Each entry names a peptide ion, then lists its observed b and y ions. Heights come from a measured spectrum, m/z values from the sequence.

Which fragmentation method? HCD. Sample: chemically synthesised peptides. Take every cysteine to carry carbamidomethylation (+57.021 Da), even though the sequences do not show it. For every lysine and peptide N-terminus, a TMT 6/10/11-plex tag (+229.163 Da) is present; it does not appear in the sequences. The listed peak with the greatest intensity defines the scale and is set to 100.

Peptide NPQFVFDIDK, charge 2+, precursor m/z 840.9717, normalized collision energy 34
{344.213, 100} b1;{376.276, 73} y1;{441.266, 4} b2;{491.303, 14} y2;
{569.324, 13} b3;{604.387, 26} y3;{669.369, 3} y9^2+;{716.393, 13} b4;
{719.414, 9} y4;{815.461, 10} b5;{866.482, 15} y5;{962.530, 3} b6;
{965.551, 7} y6;{1077.557, 8} b7;{1112.619, 6} y7;{1190.641, 1} b8;
{1305.668, 5} b9;{1337.730, 12} y9

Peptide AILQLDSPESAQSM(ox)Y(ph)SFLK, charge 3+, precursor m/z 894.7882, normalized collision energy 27
{376.276, 100} y1;{414.291, 9} b2;{489.360, 42} y2;{527.375, 12} b3;
{557.266, 18} y6^2+;{600.782, 57} y7^2+;{636.428, 29} y3;{655.434, 18} b4;
{664.812, 25} y8^2+;{723.460, 44} y4;{768.518, 23} b5;{856.894, 38} y12^2+;
{883.545, 36} b6;{966.490, 41} y5;{970.577, 75} b7;{1113.525, 13} y6;
{1196.672, 23} b9;{1200.557, 45} y7;{1283.704, 16} b10;{1354.742, 27} b11;
{1482.800, 28} b12

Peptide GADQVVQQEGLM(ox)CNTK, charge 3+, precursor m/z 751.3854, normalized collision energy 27
{376.202, 1} y4^2+;{376.276, 11} y1;{449.720, 7} y5^2+;{473.256, 4} b3;
{477.323, 9} y2;{591.366, 8} y3;{601.314, 8} b4;{663.323, 1} y9^2+;
{700.383, 23} b5;{751.397, 100} y4;{799.451, 25} b6;{898.432, 9} y5;
{927.510, 11} b7;{1055.568, 3} b8;{1068.538, 5} y7;{1184.611, 4} b9;
{1197.581, 1} y8;{1241.632, 3} b10

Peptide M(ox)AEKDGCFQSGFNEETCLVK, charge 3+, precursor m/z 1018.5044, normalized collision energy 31
{376.276, 100} y1;{377.206, 12} b1;{475.344, 45} y2;{525.289, 81} b5^2+;
{588.428, 32} y3;{633.815, 13} b7^2+;{707.349, 20} b8^2+;{748.459, 43} y4;
{771.378, 43} b9^2+;{814.894, 29} b10^2+;{843.405, 27} b11^2+;{849.507, 69} y5;
{916.939, 28} b12^2+;{973.961, 21} b13^2+;{978.549, 37} y6;{1038.482, 31} b14^2+;
{1103.003, 28} b15^2+;{1107.592, 21} y7;{1153.527, 11} b16^2+;{1221.635, 35} y8;
{1239.114, 12} y17^2+;{1290.084, 12} b18^2+;{1339.154, 15} y19^2+;{1368.703, 12} y9;
{1425.724, 27} y10;{1512.757, 17} y11

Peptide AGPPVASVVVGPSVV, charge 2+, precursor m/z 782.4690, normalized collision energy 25
{217.155, 5} y2;{301.207, 1} b1;{401.239, 40} y4;{455.282, 12} b3;
{458.261, 57} y5;{557.329, 37} y6;{651.403, 6} b5;{656.398, 6} y7;
{722.440, 8} b6;{809.472, 8} b7;{908.540, 30} b8;{1007.609, 83} b9;
{1106.677, 100} b10;{1163.699, 53} b11

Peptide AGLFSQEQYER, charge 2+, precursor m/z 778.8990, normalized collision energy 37
{175.119, 100} y1;{301.207, 43} b1;{304.162, 11} y2;{358.229, 55} b2;
{467.225, 12} y3;{471.313, 76} b3;{595.283, 36} y4;{618.381, 59} b4;
{705.413, 29} b5;{724.326, 7} y5;{833.472, 26} b6;{852.385, 6} y6;
{939.417, 15} y7;{962.514, 27} b7;{1086.485, 16} y8;{1090.573, 14} b8;
{1199.569, 5} y9;{1253.636, 3} b9;{1256.591, 19} y10;{1382.679, 12} b10

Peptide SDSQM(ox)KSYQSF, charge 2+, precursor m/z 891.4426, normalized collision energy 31
{166.086, 4} y1;{253.118, 3} y2;{317.202, 14} b1;{432.229, 89} b2;
{519.261, 12} b3;{576.310, 15} b6^2+;{619.826, 21} b7^2+;{647.320, 23} b4;
{701.358, 32} b8^2+;{765.387, 100} b9^2+;{794.355, 7} b5;{808.903, 52} b10^2+;
{988.530, 23} y6;{1135.566, 5} y7;{1151.613, 4} b6;{1263.624, 3} y8;
{1350.656, 26} y9;{1401.708, 15} b8;{1465.683, 5} y10

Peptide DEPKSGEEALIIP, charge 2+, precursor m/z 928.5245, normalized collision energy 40
{116.071, 6} y1;{229.155, 2} y2;{345.197, 8} b1;{474.240, 8} b2;
{536.806, 2} b6^2+;{601.327, 14} b7^2+;{665.848, 71} b8^2+;{701.367, 100} b9^2+;
{757.909, 45} b10^2+;{814.451, 5} b11^2+;{928.499, 3} y9;{1330.689, 3} b8;
{1401.726, 3} b9;{1514.810, 1} b10

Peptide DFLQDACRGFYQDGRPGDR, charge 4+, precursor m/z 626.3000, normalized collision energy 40
{175.119, 52} y1;{222.614, 12} y4^2+;{290.146, 1} y2;{300.664, 2} y5^2+;
{329.175, 100} y6^2+;{345.197, 24} b1;{347.167, 4} y3;{386.688, 2} y7^2+;
{444.220, 47} y4;{450.718, 1} y8^2+;{492.266, 33} b2;{532.249, 2} y9^2+;
{552.255, 16} y14^3+;{605.350, 25} b3;{605.784, 2} y10^2+;{618.306, 3} b8^2+;
{634.294, 10} y11^2+;{646.816, 2} b9^2+;{657.343, 1} y6;{686.993, 1} b15^3+;
{712.345, 2} y12^2+;{720.001, 3} y18^3+;{720.351, 13} b10^2+;{733.408, 8} b4;
{776.694, 4} b18^3+;{801.882, 3} b11^2+;{848.435, 29} b5;{865.912, 3} b12^2+;
{919.472, 5} b6;{923.425, 14} b13^2+;{951.936, 1} b14^2+;{1079.503, 2} b7

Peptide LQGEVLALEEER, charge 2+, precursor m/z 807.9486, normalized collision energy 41
{175.119, 100} y1;{304.162, 83} y2;{343.254, 65} b1;{433.204, 32} y3;
{471.313, 33} b2;{528.334, 15} b3;{562.247, 9} y4;{657.377, 88} b4;
{675.331, 10} y5;{746.368, 16} y6;{756.445, 80} b5;{859.452, 12} y7;
{869.529, 42} b6;{940.567, 39} b7;{958.520, 16} y8;{1053.651, 7} b8;
{1087.563, 4} y9;{1144.584, 17} y10;{1182.693, 5} b9;{1272.643, 13} y11;
{1311.736, 1} b10